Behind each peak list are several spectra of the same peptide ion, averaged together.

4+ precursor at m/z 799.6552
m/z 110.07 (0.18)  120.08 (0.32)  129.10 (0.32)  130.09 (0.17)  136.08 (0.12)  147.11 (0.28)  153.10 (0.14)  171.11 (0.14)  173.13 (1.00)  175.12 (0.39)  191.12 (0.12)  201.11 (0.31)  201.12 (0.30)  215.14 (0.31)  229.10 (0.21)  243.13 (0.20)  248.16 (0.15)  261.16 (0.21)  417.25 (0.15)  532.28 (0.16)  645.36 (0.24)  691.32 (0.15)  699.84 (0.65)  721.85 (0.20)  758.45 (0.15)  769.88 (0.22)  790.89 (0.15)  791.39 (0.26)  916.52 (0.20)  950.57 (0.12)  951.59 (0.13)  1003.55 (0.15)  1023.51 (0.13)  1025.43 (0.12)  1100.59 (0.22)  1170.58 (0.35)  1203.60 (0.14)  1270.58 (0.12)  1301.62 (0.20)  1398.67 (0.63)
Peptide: ELLTQ(ox)MGHLYGHVADELATPSSAILDIER
Estimated confidence: 90%
Alternative assignments: none
Bond coverage: 9 of 28
Assigned peaks:
ion	m/z
y1	175.12
a2	215.14
y5	645.36
y10	1100.59
y8	916.52
b2	243.13
Imm-H	110.07
y4	532.28
y6	758.45
y9	1003.55
y3	417.25
Imm-Y	136.08

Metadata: In terms of species, the sample is from Escherichia coli. Fragmentation used: HCD.